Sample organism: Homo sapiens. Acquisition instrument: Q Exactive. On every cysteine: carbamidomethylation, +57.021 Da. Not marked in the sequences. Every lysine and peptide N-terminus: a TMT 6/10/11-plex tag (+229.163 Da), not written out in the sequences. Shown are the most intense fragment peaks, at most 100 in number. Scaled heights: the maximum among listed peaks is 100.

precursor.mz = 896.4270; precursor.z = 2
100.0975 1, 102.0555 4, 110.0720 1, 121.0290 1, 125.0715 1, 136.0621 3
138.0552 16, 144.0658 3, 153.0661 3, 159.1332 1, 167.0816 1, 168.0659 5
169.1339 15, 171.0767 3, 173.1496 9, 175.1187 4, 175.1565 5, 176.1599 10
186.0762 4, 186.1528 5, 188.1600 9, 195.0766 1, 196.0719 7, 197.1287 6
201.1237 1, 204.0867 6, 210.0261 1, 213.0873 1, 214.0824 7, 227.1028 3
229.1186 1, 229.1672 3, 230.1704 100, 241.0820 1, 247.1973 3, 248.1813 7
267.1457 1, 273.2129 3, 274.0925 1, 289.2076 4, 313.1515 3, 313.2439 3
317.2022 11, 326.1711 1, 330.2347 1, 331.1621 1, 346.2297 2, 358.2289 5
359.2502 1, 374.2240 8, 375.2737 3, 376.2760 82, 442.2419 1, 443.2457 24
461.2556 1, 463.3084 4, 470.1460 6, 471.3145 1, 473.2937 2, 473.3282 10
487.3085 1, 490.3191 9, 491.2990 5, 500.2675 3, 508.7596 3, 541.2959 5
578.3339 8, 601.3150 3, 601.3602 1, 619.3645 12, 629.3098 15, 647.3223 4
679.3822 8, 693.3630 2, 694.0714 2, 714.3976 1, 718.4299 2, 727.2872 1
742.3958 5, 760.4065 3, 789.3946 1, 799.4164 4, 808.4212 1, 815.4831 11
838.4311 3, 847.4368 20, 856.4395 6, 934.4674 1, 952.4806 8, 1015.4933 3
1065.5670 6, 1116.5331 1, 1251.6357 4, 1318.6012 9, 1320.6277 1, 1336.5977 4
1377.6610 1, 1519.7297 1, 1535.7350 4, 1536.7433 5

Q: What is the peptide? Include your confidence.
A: SGS[Phospho]GEIGSETSDK
Confidence in the match: 99%

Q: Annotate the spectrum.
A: cleaved tag (230.1704), y1 (376.2760), b3-H3PO4 (443.2457), prec-H3PO4++ (847.4368), b5-H3PO4 (629.3098), b1 (317.2022), b12-H3PO4 (1318.6012), y4 (679.3822), y3 (578.3339), y7 (952.4806), b2 (374.2240), y8 (1065.5670), b6-H3PO4 (742.3958), y2 (491.2990), a1 (289.2076), y10 (1251.6357), imm(E) (102.0555), b7-H3PO4 (799.4164), b4-H3PO4 (500.2675), b9-H3PO4 (1015.4933), y2-H2O (473.2937), a2 (346.2297), y7-H2O (934.4674), b5 (727.2872), y5 (808.4212), b10-H3PO4 (1116.5331), y12-H3PO4 (1377.6610), y1-NH3 (359.2502)

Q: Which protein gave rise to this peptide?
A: Bridge-like lipid transfer protein family member 3B (BLTP3B, A0JNW5), residues 987 to 999.

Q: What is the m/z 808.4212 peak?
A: It is y5 at m/z 808.4212: the last 5 residues (ETSDK), charge 1+.

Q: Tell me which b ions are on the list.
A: b1, b2 and b5.